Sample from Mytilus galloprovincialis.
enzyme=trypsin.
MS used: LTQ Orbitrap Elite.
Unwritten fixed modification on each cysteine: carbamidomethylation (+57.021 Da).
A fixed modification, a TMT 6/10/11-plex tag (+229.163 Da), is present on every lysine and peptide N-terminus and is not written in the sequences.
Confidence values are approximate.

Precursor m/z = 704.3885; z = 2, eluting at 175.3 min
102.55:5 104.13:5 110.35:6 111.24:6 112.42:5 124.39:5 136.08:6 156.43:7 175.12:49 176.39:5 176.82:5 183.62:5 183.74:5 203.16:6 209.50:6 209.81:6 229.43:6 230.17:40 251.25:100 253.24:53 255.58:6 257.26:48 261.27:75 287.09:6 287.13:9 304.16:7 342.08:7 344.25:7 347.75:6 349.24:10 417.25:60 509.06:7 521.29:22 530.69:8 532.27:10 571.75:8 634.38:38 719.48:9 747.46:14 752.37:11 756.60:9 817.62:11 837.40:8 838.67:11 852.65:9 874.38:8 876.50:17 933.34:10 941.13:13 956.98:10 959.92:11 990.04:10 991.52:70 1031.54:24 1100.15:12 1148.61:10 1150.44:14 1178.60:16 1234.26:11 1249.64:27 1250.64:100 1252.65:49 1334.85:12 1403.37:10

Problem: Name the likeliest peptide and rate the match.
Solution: FGSLLEDIER (confidence 99%)

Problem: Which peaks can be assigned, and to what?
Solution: 175.12 (y1), 230.17 (intact tag), 287.13 (y2-NH3), 304.16 (y2), 349.24 (a1), 417.25 (y3), 521.29 (b3), 532.27 (y4), 634.38 (b4), 747.46 (b5), 876.50 (b6), 991.52 (b7), 1031.54 (y9)

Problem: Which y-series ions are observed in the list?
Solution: y1, y2, y3, y4 and y9.